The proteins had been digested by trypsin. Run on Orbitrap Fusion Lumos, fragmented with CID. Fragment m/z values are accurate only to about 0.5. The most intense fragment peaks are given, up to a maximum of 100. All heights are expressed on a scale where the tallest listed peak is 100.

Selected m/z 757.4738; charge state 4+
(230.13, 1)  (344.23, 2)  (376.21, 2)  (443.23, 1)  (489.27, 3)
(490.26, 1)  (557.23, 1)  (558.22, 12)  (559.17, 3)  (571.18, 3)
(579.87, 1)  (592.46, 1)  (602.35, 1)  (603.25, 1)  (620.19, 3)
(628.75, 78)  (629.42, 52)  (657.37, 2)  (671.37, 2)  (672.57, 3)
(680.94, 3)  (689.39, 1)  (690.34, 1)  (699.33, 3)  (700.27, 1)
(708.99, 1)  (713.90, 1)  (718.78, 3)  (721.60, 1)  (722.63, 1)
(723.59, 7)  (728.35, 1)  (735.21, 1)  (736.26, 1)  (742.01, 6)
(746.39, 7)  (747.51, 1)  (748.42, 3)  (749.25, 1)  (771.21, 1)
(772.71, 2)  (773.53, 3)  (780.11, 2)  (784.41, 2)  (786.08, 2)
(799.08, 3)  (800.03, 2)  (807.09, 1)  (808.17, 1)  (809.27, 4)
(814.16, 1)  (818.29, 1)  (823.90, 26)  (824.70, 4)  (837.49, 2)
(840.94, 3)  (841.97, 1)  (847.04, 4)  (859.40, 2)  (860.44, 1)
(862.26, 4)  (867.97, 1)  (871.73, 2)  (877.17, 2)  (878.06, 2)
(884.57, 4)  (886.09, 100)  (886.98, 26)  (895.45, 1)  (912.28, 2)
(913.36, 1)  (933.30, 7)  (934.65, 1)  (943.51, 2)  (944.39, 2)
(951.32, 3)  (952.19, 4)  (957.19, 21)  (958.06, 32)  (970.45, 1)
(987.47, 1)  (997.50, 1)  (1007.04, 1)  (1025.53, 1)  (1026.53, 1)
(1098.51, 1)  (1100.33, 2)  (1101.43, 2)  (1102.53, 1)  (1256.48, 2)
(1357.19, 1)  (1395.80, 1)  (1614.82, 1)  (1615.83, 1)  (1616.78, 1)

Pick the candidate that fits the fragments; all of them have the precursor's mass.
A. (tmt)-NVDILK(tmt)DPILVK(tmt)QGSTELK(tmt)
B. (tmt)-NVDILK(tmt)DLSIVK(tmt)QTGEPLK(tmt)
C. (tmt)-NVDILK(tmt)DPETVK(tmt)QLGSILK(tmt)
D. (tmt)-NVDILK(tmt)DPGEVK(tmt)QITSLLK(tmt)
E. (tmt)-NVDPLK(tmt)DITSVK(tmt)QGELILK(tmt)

(C)

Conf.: 0.99
Fragment assignments:
376.21 → y1
489.27 → y2
490.26 → y2 13C
558.22 → b3
559.17 → b3 13C
628.75 → b7²⁺
742.01 → b9²⁺
746.39 → y5
747.51 → y5 13C
784.41 → b5
823.90 → y16³⁺
837.49 → y11²⁺
862.26 → y17³⁺
877.17 → y12-H2O²⁺
886.09 → y12²⁺
943.51 → y13²⁺